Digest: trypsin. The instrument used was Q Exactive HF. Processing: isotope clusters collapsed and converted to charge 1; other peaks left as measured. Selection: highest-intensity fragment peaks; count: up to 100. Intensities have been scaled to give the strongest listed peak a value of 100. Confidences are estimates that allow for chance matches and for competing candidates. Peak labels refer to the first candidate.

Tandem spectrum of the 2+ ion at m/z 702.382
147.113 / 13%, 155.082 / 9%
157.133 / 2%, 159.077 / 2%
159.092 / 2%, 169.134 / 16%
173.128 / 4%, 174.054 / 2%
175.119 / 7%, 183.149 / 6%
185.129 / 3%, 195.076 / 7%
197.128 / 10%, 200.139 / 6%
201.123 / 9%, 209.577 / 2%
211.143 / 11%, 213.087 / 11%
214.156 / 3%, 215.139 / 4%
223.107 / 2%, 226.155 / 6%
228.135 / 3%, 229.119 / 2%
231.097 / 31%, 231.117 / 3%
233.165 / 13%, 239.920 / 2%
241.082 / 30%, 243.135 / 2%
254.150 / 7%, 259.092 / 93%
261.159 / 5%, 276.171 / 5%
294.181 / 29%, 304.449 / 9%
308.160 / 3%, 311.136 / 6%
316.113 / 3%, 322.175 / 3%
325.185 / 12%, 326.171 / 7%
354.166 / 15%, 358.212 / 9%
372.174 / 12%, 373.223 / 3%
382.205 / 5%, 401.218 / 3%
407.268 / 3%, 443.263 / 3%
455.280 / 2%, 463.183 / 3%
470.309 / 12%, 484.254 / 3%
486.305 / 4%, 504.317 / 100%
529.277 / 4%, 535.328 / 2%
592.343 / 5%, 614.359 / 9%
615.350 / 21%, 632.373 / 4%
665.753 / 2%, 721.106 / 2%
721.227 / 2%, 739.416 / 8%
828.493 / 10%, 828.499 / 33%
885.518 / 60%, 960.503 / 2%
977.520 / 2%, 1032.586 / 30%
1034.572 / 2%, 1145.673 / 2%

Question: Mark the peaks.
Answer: [(147.11, "y1"), (294.18, "y2"), (407.27, "y3"), (504.32, "y4"), (632.37, "y5"), (828.50, "y7"), (885.52, "y8"), (443.26, "y8++"), (1032.59, "y9"), (1145.67, "y10"), (259.09, "b2"), (372.17, "b3"), (276.17, "y2-H2O"), (486.31, "y4-H2O"), (615.35, "y5-NH3"), (241.08, "b2-H2O"), (354.17, "b3-H2O"), (231.10, "a2"), (155.08, "internal GP"), (169.13, "internal PV-CO"), (183.15, "internal PL-CO"), (197.13, "internal PV"), (200.14, "internal VQ-CO"), (211.14, "internal PL"), (215.14, "internal EI-CO"), (228.14, "internal VQ"), (233.17, "internal IF-CO"), (243.14, "internal EI"), (254.15, "internal GPV"), (261.16, "internal IF"), (325.19, "internal PVQ"), (358.21, "internal PLF"), (382.21, "internal GPVQ"), (401.22, "internal FGPV")]

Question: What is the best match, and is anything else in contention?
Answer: EEIFGPVQPLFK
Confidence: high

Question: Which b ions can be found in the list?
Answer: b2 and b3.

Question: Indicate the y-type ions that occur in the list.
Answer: y1, y2, y3, y4, y5, y7, y8, y9 and y10.

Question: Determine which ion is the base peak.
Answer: At m/z 504.317 the ion is y4, which denotes the last 4 residues (PLFK), charge 1+.